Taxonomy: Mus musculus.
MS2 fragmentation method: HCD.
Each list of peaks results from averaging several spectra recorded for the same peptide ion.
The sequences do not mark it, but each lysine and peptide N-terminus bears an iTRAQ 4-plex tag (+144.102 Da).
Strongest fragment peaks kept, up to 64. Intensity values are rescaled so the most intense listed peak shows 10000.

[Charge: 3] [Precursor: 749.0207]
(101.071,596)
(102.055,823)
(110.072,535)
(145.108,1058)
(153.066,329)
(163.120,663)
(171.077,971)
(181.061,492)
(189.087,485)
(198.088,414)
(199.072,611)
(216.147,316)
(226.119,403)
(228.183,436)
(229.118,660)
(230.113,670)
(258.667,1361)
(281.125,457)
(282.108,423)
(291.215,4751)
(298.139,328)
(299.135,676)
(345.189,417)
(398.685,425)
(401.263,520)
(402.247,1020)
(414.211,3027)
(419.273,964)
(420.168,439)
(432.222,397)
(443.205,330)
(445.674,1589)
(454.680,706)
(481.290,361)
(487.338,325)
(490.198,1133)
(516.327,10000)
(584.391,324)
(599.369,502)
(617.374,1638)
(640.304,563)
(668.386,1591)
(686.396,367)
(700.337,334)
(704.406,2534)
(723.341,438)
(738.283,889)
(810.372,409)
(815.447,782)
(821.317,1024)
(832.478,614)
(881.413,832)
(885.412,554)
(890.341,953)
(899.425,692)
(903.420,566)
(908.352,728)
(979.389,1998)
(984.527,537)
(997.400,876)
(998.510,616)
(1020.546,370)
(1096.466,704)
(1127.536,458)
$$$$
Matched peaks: y(1) = 291.22 | y(2) = 419.27 | y(3) = 516.33 | y(3)++ = 258.67 | y(4) = 617.37 | y(5) = 704.41 | y(8) = 1020.55 | b(1) = 216.15 | b(2) = 345.19 | b(5) = 738.28 | b(8) = 997.40 | b(9) = 1096.47 | y(2)-H2O = 401.26 | y(2)-NH3 = 402.25 | y(4)-H2O = 599.37 | y(5)-H2O = 686.40 | b(3)-H3PO4 = 414.21 | b(5)-H3PO4 = 640.30 | b(6)-H2O = 821.32 | b(7)-H2O = 908.35 | b(8)-H3PO4 = 899.43 | b(8)-H2O = 979.39 | b(10)-H3PO4 = 1127.54 | internal TS-H2O = 171.08 | internal TS = 189.09 | internal PQ = 226.12 | internal VE = 229.12 | internal TQ = 230.11 | imm(Q) = 101.07 | imm(E) = 102.06 | cleaved tag = 145.11
Putative peptide: AES(ph)PETSAVESTQSTPQK
Reliability: confident
PTMs: phosphorylation on S3 | Formula: C84[13C]6H150N23[15N]2O39P | Intensity explained: 68% | Backbone bonds with an ion: 11 of 17 | From protein: Sister chromatid cohesion protein PDS5 homolog B (Pds5b, Q4VA53) | Protein positions: 1354-1371 | Taxon: Mus musculus